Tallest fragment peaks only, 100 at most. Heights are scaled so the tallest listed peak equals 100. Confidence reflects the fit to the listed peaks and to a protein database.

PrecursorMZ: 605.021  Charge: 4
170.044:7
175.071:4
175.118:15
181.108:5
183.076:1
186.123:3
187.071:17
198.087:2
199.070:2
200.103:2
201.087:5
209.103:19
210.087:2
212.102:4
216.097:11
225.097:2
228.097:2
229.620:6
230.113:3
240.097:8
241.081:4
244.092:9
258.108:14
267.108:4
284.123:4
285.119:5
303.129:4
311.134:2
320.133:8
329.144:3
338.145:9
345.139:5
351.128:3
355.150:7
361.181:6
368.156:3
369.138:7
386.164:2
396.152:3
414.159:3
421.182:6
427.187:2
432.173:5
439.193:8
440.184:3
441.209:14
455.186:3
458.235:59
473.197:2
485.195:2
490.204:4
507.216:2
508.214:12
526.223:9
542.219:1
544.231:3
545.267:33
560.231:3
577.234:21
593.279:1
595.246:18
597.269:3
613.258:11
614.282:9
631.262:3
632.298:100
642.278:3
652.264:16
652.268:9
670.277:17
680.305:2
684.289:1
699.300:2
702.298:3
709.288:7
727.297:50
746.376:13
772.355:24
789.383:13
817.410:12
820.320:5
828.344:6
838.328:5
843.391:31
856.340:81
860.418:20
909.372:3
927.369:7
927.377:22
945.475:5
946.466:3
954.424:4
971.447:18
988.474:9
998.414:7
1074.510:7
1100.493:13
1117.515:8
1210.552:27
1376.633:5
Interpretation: HAETSSGGQ(deam)AASSQEQAR(cit)SSPGER (prob. 99%)
Calculated monoisotopic mass: 2416.0487 Da
Stretches of unproven order: H1-A2, S12-Q14, G22-E23
Peaks accounted for: 175.118: y1+ | 361.181: y3+ | 458.235: y4+ | 229.620: y4++ | 545.267: y5+ | 632.298: y6+ | 789.383: y7+ | 860.418: y8+ | 988.474: y9+ | 1117.515: y10+ | 209.103: b2+ | 338.145: b3+ | 439.193: b4+ | 526.223: b5+ | 613.258: b6+ | 670.277: b7+ | 727.297: b8+ | 856.340: b9+ | 927.377: b10+ | 998.414: b11+ | 441.209: y4-NH3+ | 614.282: y6-H2O+ | 772.355: y7-NH3+ | 843.391: y8-NH3+ | 971.447: y9-NH3+ | 1100.493: y10-NH3+ | 320.133: b3-H2O+ | 421.182: b4-H2O+ | 508.214: b5-H2O+ | 595.246: b6-H2O+ | 652.268: b7-H2O+ | 709.288: b8-H2O+ | 355.150: b8-H2O++ | 838.328: b9-H2O+ | 909.372: b10-H2O+ | 455.186: b10-H2O++ | 181.108: a2+ | 642.278: a7+ | 699.300: a8+ | 828.344: a9+ | 175.071: internal SS | 183.076: internal AE-H2O | 187.071: internal GQ(deam) | 198.087: internal SQ-H2O | 200.103: internal QA | 201.087: internal AE | 212.102: internal AAS-H2O | 216.097: internal SQ | 230.113: internal AAS | 240.097: internal QE-H2O | 244.092: internal GGQ(deam) | 258.108: internal QE | 284.123: internal PGE | 285.119: internal SSQ-H2O | 303.129: internal SSQ | 311.134: internal EQA-H2O | 329.144: internal EQA | 345.139: internal SQE | 368.156: internal QEQ-H2O | 386.164: internal QEQ | 432.173: internal SSQE | 473.197: internal SQEQ

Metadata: Species: Homo sapiens. Sample details: material: eccrine sweat; clinical group: healthy. Protease: trypsin. Spectra from Q Exactive Plus. The peak lists were processed by MaxQuant, which moves fragments of known charge to their 1+ m/z.